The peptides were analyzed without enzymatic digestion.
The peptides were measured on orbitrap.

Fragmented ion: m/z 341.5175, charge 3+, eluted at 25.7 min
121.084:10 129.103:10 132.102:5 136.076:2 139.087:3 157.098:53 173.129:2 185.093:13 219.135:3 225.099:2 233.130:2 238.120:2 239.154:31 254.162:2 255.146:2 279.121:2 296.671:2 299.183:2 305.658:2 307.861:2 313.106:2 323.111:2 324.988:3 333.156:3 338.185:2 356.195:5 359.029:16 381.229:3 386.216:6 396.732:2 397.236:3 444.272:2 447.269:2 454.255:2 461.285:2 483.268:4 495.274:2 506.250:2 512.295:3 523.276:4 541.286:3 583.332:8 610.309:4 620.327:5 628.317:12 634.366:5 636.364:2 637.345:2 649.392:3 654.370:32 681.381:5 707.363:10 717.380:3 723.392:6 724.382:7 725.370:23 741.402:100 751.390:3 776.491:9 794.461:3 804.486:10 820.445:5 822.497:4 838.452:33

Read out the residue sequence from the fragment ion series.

With m/z 341.5175 and charge 3+, the precursor has a neutral mass of 1021.531 Da.

y series, read from the C-terminus, beginning at water plus a proton (19.018):
y1 132.102: +113.084 = L/I
y2 219.135: +87.033 = S
y3 356.195: +137.060 = H
y4 512.295: +156.100 = R
y5 583.332: +71.037 = A
y6 654.370: +71.038 = A
y7 741.402: +87.032 = S
y8 838.452: +97.050 = P
Remaining mass between the last y ion and MH+: 184.09 = a gap, perhaps P + S

Combined: <gap 184.09>PSAARHSL. These steps give only the mass of each gap. Read L as L or I.

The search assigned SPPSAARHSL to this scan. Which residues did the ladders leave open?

184.09: SP, 184.085 by calculation
Whole peptide: calculated 1021.530 Da, measured 1021.531.

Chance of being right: 0.99
Identified fragments: 132.102 (y1), 157.098 (a2), 185.093 (b2), 219.135 (y2), 225.099 (internal HS), 299.183 (internal AAR), 338.185 (y3-H2O), 356.195 (y3), 386.216 (internal SAAR), 483.268 (internal PSAAR), 512.295 (y4), 583.332 (y5), 620.327 (internal PSAARH), 636.364 (y6-H2O), 637.345 (y6-NH3), 654.370 (y6), 723.392 (y7-H2O), 724.382 (y7-NH3), 741.402 (y7), 820.445 (y8-H2O), 838.452 (y8)